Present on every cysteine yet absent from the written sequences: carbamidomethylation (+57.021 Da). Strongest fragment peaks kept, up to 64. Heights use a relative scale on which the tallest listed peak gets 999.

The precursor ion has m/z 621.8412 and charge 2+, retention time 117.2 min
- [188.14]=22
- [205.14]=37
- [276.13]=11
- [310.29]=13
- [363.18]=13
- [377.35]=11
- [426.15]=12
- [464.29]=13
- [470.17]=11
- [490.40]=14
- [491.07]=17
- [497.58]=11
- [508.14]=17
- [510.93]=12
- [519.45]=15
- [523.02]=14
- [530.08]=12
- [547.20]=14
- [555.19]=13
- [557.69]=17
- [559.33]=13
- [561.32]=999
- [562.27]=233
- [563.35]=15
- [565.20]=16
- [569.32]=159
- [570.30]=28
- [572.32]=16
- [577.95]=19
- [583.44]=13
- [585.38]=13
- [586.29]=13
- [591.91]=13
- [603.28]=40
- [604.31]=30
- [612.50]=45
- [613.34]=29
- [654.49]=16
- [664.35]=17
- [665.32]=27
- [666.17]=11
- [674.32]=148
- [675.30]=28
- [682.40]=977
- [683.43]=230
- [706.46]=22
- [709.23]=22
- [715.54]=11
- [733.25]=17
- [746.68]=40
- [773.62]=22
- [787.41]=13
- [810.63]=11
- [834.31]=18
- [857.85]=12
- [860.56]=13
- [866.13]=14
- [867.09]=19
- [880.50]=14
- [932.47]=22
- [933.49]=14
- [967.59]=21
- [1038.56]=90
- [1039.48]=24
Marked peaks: 188.14 = y1-NH3; 205.14 = y1; 561.32 = y5; 562.27 = y5 isotope; 569.32 = b5; 570.30 = b5 isotope; 665.32 = b6-NH3; 666.17 = b6-NH3 isotope; 674.32 = y6; 675.30 = y6 isotope; 682.40 = b6; 683.43 = b6 isotope; 967.59 = b9; 1038.56 = b10; 1039.48 = b10 isotope
Top hit: VVEQLLPTSAW - confident, 99%
Modified residues: none | Molecular formula: C58H91N13O17 | Calculated mass: 1241.6656 Da | Share of listed intensity explained: 79% | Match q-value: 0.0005 | Protein match: IgGFc-binding protein (FCGBP, Q9Y6R7) | Residues: 238-248 | Measured neutral mass: 1241.668 Da | Peptide ends: one end was not made by the enzyme | Order not fixed by the main ion series: V1-L5, P7-S9

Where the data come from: The origin of the sample is Homo sapiens. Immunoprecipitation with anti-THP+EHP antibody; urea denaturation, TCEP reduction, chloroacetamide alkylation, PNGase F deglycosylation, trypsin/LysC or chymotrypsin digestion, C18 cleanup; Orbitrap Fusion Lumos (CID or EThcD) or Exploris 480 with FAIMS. Recorded for this sample: method: Orbitrap Fusion Lumos, chymotrypsin digest, CID. Proteolysis: chymotrypsin. Fragmentation by CID. Low-resolution MS/MS; allow 0.5 m/z on fragment masses.